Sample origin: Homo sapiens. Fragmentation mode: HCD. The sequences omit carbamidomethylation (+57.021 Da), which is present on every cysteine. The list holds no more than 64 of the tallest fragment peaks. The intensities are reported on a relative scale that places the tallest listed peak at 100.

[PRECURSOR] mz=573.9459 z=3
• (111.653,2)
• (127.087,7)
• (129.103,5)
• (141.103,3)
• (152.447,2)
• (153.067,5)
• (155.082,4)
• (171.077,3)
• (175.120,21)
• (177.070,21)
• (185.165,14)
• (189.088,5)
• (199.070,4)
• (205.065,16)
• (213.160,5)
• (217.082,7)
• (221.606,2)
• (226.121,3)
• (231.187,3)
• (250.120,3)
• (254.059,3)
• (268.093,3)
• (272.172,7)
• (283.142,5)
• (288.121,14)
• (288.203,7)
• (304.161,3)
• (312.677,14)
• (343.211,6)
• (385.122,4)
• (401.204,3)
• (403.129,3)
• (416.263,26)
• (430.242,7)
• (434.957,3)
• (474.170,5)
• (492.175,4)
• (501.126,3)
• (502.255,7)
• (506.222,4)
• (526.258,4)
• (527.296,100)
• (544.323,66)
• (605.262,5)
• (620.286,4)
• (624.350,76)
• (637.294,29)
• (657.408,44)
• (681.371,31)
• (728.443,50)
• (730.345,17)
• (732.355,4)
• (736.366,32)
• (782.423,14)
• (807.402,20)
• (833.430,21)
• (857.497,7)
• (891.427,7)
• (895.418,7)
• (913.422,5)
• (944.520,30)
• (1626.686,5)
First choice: (ac)-PGEGPQVACTGPPSAPR, 99%
PTMs: acetylation on the N-terminus | Elemental formula: C72H114N22O25S | Theoretical neutral mass: 1718.8046 Da | Mass error: +6.5 ppm | Share of listed intensity explained: 34% | Bond coverage: 8 of 16 | Source protein: Ephrin type-A receptor 1 (EPHA1, P21709) | Protein positions: 321-337 | Organism: Homo sapiens | Residues the ladder does not order: P1-C9
Fragment matches: 175.120 (y1), 272.172 (y2), 343.211 (y3), 430.242 (y4), 527.296 (y5), 624.350 (y6), 312.677 (y6++), 681.371 (y7), 782.423 (y8), 304.161 (y6-NH3++), 283.142 (internal GPQ)